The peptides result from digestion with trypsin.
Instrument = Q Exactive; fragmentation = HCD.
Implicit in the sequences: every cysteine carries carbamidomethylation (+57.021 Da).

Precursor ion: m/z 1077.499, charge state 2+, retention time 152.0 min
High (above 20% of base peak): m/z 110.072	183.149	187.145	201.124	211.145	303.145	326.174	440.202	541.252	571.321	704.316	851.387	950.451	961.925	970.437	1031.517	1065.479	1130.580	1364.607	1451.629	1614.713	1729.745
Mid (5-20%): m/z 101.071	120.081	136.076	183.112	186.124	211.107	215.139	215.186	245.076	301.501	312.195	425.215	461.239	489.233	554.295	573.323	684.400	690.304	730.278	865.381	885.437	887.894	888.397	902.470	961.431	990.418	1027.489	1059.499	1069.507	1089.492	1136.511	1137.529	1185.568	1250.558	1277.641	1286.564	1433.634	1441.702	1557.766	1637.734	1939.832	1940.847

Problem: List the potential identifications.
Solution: TLPLDYSNNADVFYTHHF - 99%

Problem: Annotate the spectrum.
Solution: y2 303.145; y3 440.202; y4 541.252; y5 704.316; y6 851.387; y7 950.451; y8 1065.479; y9 1136.511; y10 1250.558; y11 1364.607; y12 1451.629; y13 1614.713; y14 1729.745; y14²⁺ 865.381; y16 1939.832; y16²⁺ 970.437; b2 215.139; b3 312.195; y16-H2O²⁺ 961.431; y16-NH3²⁺ 961.925; b13-NH3 1433.634; a2 187.145; int(LP-CO) 183.149; int(LP) 211.145; int(PLD) 326.174; int(PLDY) 489.233; Imm-H 110.072; Imm-F 120.081; Imm-Y 136.076; y16 M+1 1940.847

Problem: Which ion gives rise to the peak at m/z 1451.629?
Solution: Peak m/z 1451.629 -> y12: the last 12 residues (SNNADVFYTHHF), charge 1+.

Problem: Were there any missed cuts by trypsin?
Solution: Missed cleavages: none.

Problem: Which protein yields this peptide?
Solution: N-acetyl-D-glucosamine kinase (LOC107051359, A0A8V0Z0D1, Gallus gallus), residues 299 to 316.